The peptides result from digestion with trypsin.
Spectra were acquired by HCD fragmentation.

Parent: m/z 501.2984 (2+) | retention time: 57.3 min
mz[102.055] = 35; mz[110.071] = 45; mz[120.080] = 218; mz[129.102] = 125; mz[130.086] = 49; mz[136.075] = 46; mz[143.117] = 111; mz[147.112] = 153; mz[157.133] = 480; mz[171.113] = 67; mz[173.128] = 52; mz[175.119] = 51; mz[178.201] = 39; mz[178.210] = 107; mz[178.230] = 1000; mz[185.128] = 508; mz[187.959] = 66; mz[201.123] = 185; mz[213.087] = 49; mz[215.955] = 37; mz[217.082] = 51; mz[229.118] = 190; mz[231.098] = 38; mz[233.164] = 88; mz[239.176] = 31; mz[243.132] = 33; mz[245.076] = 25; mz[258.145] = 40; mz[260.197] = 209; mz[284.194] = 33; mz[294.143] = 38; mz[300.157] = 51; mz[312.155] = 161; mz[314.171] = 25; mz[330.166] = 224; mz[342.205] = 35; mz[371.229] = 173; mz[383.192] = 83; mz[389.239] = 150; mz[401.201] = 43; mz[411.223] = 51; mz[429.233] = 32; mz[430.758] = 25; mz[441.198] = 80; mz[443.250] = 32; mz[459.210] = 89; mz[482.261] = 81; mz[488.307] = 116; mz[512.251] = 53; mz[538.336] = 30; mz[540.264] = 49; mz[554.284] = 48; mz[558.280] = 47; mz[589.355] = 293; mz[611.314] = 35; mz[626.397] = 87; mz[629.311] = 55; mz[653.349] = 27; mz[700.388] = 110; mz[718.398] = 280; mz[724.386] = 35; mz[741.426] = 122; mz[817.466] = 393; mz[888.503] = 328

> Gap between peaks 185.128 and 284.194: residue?
Subtraction gives 99.066, which matches the residue mass of valine (V) (99.068).

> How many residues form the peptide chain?
Residues: 9.

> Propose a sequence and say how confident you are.
IAVETVELK, almost certain

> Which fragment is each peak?
y1 at 147.112, y2 at 260.197, y3 at 389.239, y4 at 488.307, y5 at 589.355, y6 at 718.398, y7 at 817.466, y8 at 888.503, b2 at 185.128, b3 at 284.194, y1-18 at 129.102, y1-17 at 130.086, y3-18 at 371.229, y6-18 at 700.388, b7-18 at 724.386, a2 at 157.133, AV-28 internal at 143.117, AV internal at 171.113, TV-28 internal at 173.128, TV internal at 201.123, ET-18 internal at 213.087, VE internal at 229.118, ET internal at 231.098, EL internal at 243.132, AVE internal at 300.157, VET-18 internal at 312.155, VET internal at 330.166, AVET internal at 401.201, VETV internal at 429.233, TVEL internal at 443.250, ETVE internal at 459.210, imm. E at 102.055

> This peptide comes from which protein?
Ribosome assembly factor mrt4 (RDP1, Q94AK8), residues 131 to 139; it is shared, with other genes numbering 1.

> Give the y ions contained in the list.
y1, y2, y3, y4, y5, y6, y7 and y8.

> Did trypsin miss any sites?
It has none.